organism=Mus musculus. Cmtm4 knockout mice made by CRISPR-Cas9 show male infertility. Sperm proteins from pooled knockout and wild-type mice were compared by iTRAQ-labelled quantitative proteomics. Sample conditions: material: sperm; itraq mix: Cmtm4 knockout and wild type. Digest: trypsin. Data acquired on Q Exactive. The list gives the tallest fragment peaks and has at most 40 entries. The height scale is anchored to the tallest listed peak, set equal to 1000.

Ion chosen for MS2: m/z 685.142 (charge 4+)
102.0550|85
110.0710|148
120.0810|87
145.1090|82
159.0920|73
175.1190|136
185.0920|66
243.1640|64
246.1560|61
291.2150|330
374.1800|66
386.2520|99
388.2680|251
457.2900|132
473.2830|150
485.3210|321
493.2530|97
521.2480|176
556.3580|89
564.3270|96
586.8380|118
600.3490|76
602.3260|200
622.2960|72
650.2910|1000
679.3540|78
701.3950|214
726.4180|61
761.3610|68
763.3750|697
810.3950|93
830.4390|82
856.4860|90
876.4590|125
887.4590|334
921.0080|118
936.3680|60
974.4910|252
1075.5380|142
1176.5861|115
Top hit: (itraq4)-AAVAWEAGK(itraq4)PLSIEEIEVAPPK(itraq4), 0.90
Modified residues: an iTRAQ 4-plex tag on the N-terminus, an iTRAQ 4-plex tag on K9 and an iTRAQ 4-plex tag on K22
Bonds covered: 9 of 21
Organism: Mus musculus
Measured neutral mass: 2736.539 Da
Residues the ladder does not order: A1-V3, W5-K9, P10-E14, I16-V18
Peak identities:
291.2150 y(1)
485.3210 y(3)
388.2680 y(2)
457.2900 b(4)
586.8380 b(9)^2
921.0080 b(15)^2
386.2520 b(3)
856.4860 b(14)^2
556.3580 y(4)
102.0550 immonium E
145.1090 tag ion
159.0920 immonium W
243.1640 y(3)^2
726.4180 b(12)-H2O^2